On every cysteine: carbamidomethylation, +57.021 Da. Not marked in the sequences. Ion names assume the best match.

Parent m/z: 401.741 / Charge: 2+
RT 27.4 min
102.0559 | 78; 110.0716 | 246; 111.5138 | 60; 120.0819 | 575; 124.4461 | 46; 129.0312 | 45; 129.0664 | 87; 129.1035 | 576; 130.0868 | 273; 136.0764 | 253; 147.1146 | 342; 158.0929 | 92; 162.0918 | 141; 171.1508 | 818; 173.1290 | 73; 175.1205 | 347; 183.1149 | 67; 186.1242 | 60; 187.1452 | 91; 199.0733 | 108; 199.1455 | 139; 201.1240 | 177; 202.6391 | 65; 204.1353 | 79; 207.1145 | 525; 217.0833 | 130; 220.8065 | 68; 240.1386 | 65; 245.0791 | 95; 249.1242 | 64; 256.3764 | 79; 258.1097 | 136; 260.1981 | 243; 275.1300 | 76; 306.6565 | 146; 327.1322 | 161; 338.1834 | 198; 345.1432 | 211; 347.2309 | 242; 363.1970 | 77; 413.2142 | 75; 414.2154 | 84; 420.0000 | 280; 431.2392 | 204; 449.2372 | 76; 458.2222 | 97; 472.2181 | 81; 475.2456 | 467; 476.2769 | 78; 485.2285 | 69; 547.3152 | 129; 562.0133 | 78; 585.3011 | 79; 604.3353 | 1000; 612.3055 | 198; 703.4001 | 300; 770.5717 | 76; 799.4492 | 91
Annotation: y1 = 147.1146 | y2 = 260.1981 | y3 = 347.2309 | y4 = 476.2769 | y5 = 547.3152 | y6 = 604.3353 | y7 = 703.4001 | b2 = 199.1455 | y1-H2O = 129.1035 | y1-NH3 = 130.0868 | a2 = 171.1508 | int GAQ(deam) = 258.1097 | int GAQ(deam)S = 345.1432
Likeliest peptide: VVGAQ(deam)SLK
How sure: almost certain
Theoretical neutral mass: 801.4596 Da | Matched intensity: 41% | Residues whose order the peaks leave open: none

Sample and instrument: The material is from Homo sapiens. Sample conditions: strain: RKO; material: cell lysate; health: colorectal cancer; treatment: vehicle (DMSO). Digested with trypsin. How were the spectra acquired? On Orbitrap Fusion Lumos, using HCD.